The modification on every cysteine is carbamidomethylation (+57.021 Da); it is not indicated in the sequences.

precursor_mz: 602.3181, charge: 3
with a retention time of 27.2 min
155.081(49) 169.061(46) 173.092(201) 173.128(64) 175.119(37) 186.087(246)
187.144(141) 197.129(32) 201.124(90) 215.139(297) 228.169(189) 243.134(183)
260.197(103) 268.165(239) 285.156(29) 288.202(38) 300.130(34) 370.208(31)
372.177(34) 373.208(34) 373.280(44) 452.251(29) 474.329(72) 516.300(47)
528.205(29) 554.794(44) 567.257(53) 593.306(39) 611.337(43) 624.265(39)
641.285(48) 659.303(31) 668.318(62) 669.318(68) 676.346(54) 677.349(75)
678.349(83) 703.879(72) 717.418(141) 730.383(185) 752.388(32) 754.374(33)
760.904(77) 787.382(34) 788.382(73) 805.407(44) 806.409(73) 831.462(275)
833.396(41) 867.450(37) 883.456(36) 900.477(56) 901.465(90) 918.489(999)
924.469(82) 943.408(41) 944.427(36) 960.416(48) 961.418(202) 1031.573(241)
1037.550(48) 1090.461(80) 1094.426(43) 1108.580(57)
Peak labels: 169.061 (b2-NH3), 175.119 (y1), 186.087 (b2), 285.156 (b3), 554.794 (y12++), 567.257 (b7-NH3), 611.337 (y13++), 703.879 (y16++), 730.383 (y8), 752.388 (y17-NH3++), 760.904 (y17++), 867.450 (y9), 924.469 (y10), 1037.550 (y11), 1108.580 (y12)
Peptide call: ANVNGGAIALGHPLGGSGSR
Probability: 99%
Protein match: Mitochondrial 3-ketoacyl-CoA thiolase-like protein (ACAA2, K9K2H8)
Neutral mass: 1803.932 Da
Order not shown by the fragments: A1-N2, G5-A7, P13-S19

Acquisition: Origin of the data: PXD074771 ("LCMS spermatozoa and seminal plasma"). This one is from Equus caballus. Sample conditions: material: spermatozoa (semen pellet). Protease used: trypsin. The spectra come from Q Exactive HF, and fragmentation was by HCD.